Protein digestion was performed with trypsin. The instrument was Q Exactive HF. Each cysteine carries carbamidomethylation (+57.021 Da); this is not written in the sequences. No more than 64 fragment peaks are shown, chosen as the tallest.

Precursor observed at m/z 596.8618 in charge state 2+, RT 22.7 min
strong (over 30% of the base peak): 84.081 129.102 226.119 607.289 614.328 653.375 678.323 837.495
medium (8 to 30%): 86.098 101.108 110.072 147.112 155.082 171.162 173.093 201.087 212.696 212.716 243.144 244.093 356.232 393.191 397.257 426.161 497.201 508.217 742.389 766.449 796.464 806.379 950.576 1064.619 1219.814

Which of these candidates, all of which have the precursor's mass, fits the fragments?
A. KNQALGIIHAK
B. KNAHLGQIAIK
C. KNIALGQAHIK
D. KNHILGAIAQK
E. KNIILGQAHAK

Option C.

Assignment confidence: 99%
Peak annotations:
147.112 y1
397.257 y3
653.375 y6
766.449 y7
837.495 y8
950.576 y9
1064.619 y10
243.144 b2
356.232 b3
796.464 b8
129.102 y1-H2O
226.119 b2-NH3
101.108 a1
84.081 K-NH3 immonium
86.098 L/I immonium
110.072 H immonium
Looks chimeric with: EAADGAAVDAM(ox)R/2 at m/z 596.77, with b2 201.087, y3 393.191, y4 508.217, y5 607.289, y6 678.323, y8 806.379